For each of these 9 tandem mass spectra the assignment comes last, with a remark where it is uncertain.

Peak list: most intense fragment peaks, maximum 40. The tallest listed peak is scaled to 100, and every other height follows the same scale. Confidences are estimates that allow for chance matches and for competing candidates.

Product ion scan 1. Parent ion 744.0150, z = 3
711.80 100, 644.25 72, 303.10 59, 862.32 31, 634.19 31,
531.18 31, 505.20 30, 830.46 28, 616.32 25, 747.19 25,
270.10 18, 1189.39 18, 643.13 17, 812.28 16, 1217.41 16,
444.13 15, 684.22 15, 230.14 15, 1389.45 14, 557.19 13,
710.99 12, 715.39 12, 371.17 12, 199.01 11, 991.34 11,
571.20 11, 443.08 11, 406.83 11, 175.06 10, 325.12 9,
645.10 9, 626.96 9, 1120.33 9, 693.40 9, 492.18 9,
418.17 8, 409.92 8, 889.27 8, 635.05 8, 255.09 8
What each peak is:
* 175.06 = y1 +R
* 303.10 = y2 +Q
* 418.17 = y3 +D
* 505.20 = y4 +S
* 634.19 = y5 +E
* 747.19 = y6 +L
* 862.32 = y7 +D
* 991.34 = y8 +E
* 1120.33 = y9 +E
* 444.13 = b2 +(+229.16)-VD
* 531.18 = b3 +S
* 830.46 = b6 +LVS
* 1189.39 = y10-H3PO4
* 1389.45 = y12-H3PO4
* 571.20 = b9-H3PO4++
* 693.40 = b11-H3PO4++
* 616.32 = a4
* 715.39 = a5
* 644.25 = b4 or y10++
* 711.80 = prec-H3PO4+++
* 635.05 = y5 iso1
Proposed peptides:
1. (+229.16)-VDSLVSLS(+79.97)EEDLESDQR, 0.75
2. (+229.16)-VDSLVS(+79.97)LSEEDLESDQR, 0.25
Same sequence; the site is what is uncertain.

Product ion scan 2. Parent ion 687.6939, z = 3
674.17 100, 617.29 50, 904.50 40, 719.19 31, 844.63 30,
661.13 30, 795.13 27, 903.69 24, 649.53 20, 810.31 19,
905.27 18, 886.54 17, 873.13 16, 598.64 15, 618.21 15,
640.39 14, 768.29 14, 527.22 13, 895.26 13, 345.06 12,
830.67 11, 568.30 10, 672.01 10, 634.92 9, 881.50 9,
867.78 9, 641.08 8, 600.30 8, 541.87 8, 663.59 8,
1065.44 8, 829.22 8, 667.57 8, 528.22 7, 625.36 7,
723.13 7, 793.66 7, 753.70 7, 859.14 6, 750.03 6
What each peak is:
* 617.29 = y5
* 829.22 = y7 +PD
* 541.87 = y9++ +PR
* 598.64 = y10++ +L
* 719.19 = y12++ +IQ
* 859.14 = y14++ +LS(+79.97)
* 345.06 = b1 +(+229.16)-D
* 625.36 = b3 +LS(+79.97)
* 723.13 = b10++
* 600.30 = y5-NH3
* 753.70 = y13-H3PO4++
* 527.22 = b3-H3PO4
* 640.39 = b4-H3PO4
* 881.50 = b6-H3PO4
* 568.30 = b8-H3PO4++
* 674.17 = b10-H3PO4++
* 795.13 = b12-H3PO4++
* 895.26 = b14-H3PO4++
* 618.21 = y5 iso1
Proposed peptides:
1. (+229.16)-DLS(+79.97)IQLPRPDQNVTR, 0.99

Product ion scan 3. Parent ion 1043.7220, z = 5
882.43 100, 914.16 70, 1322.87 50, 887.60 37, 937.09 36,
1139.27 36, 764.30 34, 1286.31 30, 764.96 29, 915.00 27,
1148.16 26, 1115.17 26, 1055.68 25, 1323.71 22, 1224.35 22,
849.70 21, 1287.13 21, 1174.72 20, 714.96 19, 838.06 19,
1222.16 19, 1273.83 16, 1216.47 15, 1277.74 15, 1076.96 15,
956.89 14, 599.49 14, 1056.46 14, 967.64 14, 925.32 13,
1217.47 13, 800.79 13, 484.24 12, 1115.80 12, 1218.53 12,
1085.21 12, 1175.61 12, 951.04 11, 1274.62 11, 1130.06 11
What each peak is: none
Proposed peptides: not identified

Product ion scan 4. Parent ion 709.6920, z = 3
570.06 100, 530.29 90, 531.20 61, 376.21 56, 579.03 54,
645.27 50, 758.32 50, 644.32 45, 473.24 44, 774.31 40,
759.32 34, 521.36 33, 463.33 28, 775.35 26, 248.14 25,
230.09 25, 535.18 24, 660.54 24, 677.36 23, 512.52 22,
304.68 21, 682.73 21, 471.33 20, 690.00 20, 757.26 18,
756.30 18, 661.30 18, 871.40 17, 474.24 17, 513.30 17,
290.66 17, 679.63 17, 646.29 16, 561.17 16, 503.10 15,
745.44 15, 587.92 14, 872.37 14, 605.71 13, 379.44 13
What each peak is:
* 376.21 = y1 +K(+229.16)
* 473.24 = y2 +P
* 530.29 = y3 +G
* 645.27 = y4 +D
* 774.31 = y5 +E
* 644.32 = b4
* 758.32 = b5 +N
* 871.40 = b6 +L
* 756.30 = y5-H2O
* 757.26 = y5-NH3
* 535.18 = b8-H3PO4++
* 474.24 = y2 iso1
* 646.29 = y4 iso1
* 775.35 = y5 iso1
Proposed peptides:
1. (+229.16)-DSVINLS(+79.97)ESVEDGPK(+229.16), 0.85
2. (+229.16)-DSVINLSES(+79.97)VEDGPK(+229.16), 0.15
Same sequence; the site is what is uncertain.

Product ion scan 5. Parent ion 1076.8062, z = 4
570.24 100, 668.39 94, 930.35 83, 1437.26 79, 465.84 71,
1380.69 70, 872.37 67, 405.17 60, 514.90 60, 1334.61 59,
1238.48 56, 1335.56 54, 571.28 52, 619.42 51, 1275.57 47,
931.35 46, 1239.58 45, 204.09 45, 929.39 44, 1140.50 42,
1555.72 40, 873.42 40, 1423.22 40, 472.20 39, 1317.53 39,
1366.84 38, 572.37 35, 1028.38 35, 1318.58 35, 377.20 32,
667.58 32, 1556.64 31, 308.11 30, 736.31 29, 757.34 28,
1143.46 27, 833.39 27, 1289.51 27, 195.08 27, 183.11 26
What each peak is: none
Proposed peptides: no reliable match

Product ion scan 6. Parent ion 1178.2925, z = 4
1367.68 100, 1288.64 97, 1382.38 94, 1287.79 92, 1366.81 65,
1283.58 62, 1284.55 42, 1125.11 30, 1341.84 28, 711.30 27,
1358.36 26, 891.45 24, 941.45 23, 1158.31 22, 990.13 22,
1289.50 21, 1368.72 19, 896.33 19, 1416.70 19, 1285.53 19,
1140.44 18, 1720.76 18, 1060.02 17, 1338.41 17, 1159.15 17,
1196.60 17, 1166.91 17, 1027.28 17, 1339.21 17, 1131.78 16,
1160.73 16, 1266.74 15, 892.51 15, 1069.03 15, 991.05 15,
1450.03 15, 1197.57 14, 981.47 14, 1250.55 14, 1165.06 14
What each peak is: none
Proposed peptides: unassigned

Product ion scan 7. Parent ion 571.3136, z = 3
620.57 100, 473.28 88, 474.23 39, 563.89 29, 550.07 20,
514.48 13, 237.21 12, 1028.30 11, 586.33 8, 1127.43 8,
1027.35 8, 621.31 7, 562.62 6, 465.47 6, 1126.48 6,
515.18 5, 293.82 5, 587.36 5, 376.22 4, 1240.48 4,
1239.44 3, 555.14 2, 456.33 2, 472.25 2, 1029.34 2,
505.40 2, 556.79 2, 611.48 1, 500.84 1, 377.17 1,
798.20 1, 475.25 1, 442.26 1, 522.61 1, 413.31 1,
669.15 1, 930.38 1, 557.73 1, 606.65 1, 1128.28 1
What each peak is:
* 376.22 = y1 +K(+229.16)
* 473.28 = y2 +P
* 237.21 = y2++
* 586.33 = y3 +L
* 293.82 = y3++
* 442.26 = b2 +(+229.16)-LV
* 1027.35 = b7
* 1126.48 = b8 +V
* 563.89 = b8++
* 1239.44 = b9 +L
* 620.57 = b9++
* 465.47 = b7-H3PO4++
* 515.18 = b8-H3PO4++
* 377.17 = y1 iso1
Proposed peptides:
1. (+229.16)-LVS(+79.97)ESSDVLPK(+229.16), 0.55
2. (+229.16)-LVSES(+79.97)SDVLPK(+229.16), 0.35
3. (+229.16)-LVSESS(+79.97)DVLPK(+229.16), 0.05
Same sequence; the site is what is uncertain.

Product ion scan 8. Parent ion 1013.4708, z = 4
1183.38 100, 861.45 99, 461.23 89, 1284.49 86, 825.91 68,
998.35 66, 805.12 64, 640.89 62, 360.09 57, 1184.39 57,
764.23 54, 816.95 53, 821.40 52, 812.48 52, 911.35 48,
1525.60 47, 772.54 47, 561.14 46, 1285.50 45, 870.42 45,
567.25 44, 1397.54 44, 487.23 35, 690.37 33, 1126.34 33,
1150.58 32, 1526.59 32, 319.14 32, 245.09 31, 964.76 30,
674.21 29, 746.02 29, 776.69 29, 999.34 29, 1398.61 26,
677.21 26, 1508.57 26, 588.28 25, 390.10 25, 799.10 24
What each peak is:
* 319.14 = y3 +GSR
* 390.10 = y4 +A
* 461.23 = y5 +A
* 677.21 = y7 +TD
* 764.23 = y8 +S
* 911.35 = y9 +F
* 998.35 = y10 +S
* 1126.34 = y11 +Q
* 1183.38 = y12 +G
* 1284.49 = y13 +T
* 1397.54 = y14 +L
* 1525.60 = y15 +Q
* 567.25 = b8++
* 640.89 = b9++ +M(+15.99)
* 690.37 = b10++ +V
* 870.42 = b14++
* 1150.58 = b19++
* 1508.57 = y15-NH3
* 487.23 = b3-H3PO4
* 588.28 = b4-H3PO4
* 821.40 = b14-H3PO4++
* 999.34 = y10 iso1
* 1184.39 = y12 iso1
* 1285.50 = y13 iso1
* 1398.61 = y14 iso1
* 1526.59 = y15 iso1
Proposed peptides:
1. (+229.16)-S(+79.97)TSTPNVHM(+15.99)VSTTAPM(+15.99)DSNLIQLTGQSFSTDAAGSR, 0.30
2. (+229.16)-STST(+79.97)PNVHM(+15.99)VSTTAPM(+15.99)DSNLIQLTGQSFSTDAAGSR, 0.30
3. (+229.16)-STS(+79.97)TPNVHM(+15.99)VSTTAPM(+15.99)DSNLIQLTGQSFSTDAAGSR, 0.30
4. (+229.16)-ST(+79.97)STPNVHM(+15.99)VSTTAPM(+15.99)DSNLIQLTGQSFSTDAAGSR, 0.10
Same sequence; the site is what is uncertain.

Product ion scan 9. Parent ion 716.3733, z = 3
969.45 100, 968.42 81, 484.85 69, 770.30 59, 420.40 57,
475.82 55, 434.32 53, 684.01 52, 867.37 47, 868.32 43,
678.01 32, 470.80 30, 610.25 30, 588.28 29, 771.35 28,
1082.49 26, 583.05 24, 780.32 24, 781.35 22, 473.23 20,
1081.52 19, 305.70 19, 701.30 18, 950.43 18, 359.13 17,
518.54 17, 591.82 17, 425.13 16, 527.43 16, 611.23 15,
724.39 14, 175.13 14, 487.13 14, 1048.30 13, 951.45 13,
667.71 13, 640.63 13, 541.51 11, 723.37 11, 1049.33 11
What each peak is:
* 175.13 = y1 +R
* 473.23 = y4 +NIA
* 610.25 = y5 +H
* 305.70 = y5++
* 723.37 = y6 +L
* 780.32 = y7 +G
* 867.37 = y8 +S
* 434.32 = y8++
* 968.42 = y9 +T
* 484.85 = y9++
* 1081.52 = y10 +I
* 487.13 = b2 +(+229.16)-EQ
* 588.28 = b3 +T
* 701.30 = b4 +L
* 425.13 = y8-H2O++
* 950.43 = y9-H2O
* 770.30 = b5-H3PO4
* 359.13 = y3 or b1
* 541.51 = y10++ or b8-H3PO4++
* 591.82 = y11++ or b9-H3PO4++
* 640.63 = b9++ or y12++
* 684.01 = prec-H3PO4+++
* 611.23 = y5 iso1
* 771.35 = b5-H3PO4 iso1
Proposed peptides:
1. (+229.16)-EQTLS(+79.97)PTITSGLHNIAR, 0.85
2. (+229.16)-EQT(+79.97)LSPTITSGLHNIAR, 0.15
Same sequence; the site is what is uncertain.

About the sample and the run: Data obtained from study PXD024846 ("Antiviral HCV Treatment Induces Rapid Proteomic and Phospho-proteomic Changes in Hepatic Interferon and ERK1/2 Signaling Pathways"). This one is from Homo sapiens. Instrument of acquisition: Orbitrap Fusion. Fragment tolerance: 0.5 m/z.